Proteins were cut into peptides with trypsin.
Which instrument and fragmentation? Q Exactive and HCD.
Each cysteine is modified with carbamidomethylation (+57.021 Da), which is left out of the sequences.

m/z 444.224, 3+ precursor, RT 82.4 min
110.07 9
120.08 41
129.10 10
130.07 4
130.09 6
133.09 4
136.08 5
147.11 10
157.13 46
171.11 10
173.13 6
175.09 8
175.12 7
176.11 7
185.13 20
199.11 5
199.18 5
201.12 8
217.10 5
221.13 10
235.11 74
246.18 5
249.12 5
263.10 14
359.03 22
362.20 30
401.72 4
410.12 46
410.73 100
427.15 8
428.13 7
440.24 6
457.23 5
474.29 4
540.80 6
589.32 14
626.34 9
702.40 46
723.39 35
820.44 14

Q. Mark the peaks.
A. 110.07 is H immonium, 120.08 is F immonium, 171.11 is TP-28 internal, 175.12 is y1, 199.11 is TP internal, 221.13 is FT-28 internal, 235.11 is a2, 249.12 is FT internal, 263.10 is b2, 362.20 is y6(2+), 401.72 is y7-18(2+), 410.73 is y7(2+), 440.24 is y3, 626.34 is y5, 723.39 is y6, 820.44 is y7

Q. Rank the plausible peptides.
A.
#1 DFFTPPSVQHR (confidence 99%)

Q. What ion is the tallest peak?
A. The annotation at m/z 410.73 is y7(2+), which stands for the last 7 residues (PPSVQHR), charge 2+.

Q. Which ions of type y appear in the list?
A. y1, y3, y5, y6 and y7.

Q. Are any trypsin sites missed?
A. No.